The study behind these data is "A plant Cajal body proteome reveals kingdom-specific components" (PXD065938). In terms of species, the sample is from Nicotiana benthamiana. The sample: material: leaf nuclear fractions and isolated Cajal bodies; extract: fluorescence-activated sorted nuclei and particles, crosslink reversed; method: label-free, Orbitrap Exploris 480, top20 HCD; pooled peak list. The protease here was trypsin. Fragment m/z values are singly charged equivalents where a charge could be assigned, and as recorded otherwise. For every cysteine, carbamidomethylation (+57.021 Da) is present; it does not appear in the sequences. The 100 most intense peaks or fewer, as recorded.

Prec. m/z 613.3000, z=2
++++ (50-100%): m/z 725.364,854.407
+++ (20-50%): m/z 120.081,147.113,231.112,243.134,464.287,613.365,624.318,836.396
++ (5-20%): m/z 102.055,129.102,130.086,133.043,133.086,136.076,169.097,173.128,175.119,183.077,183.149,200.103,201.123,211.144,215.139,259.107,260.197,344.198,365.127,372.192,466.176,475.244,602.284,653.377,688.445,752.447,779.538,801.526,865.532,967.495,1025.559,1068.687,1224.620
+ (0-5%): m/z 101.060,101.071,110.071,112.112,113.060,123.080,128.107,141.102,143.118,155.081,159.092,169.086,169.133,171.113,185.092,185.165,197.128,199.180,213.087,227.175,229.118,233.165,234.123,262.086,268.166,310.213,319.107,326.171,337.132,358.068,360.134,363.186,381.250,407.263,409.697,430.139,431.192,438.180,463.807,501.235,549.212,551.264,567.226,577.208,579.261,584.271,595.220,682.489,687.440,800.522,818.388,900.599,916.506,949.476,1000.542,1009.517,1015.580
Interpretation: (pyro)-QFLETCGFIK
P(correct): 0.99
Other contenders: none close
Mods: cyclisation to pyroglutamate on the N-terminus
Elemental formula: C57H84N12O16S
Explained intensity: 60%
Protein match: Pre-mRNA-processing protein 40A isoform X1 (LOC107826429, A0AC58RYF3)
Neutral mass: 1224.585 Da
Order taken from the database: Q1-F2
Interpreted peaks: 101.071 (immonium Q); 102.055 (immonium E); 120.081 (immonium F); 129.102 (y1-18); 130.086 (y1-17); 133.043 (immonium C(cam)); 147.113 (y1); 215.139 (internal LE-28); 231.112 (a2); 243.134 (internal LE); 259.107 (b2); 260.197 (y2); 262.086 (internal TC); 319.107 (internal TCG); 344.198 (a3); 363.186 (y6^2); 365.127 (internal CGF); 372.192 (b3); 407.263 (y3); 464.287 (y4); 466.176 (internal TCGF); 475.244 (y8-18^2); 501.235 (b4); 584.271 (b5-18); 602.284 (b5); 624.318 (y5); 725.364 (y6); 836.396 (y7-18); 854.407 (y7); 949.476 (y8-18); 967.495 (y8)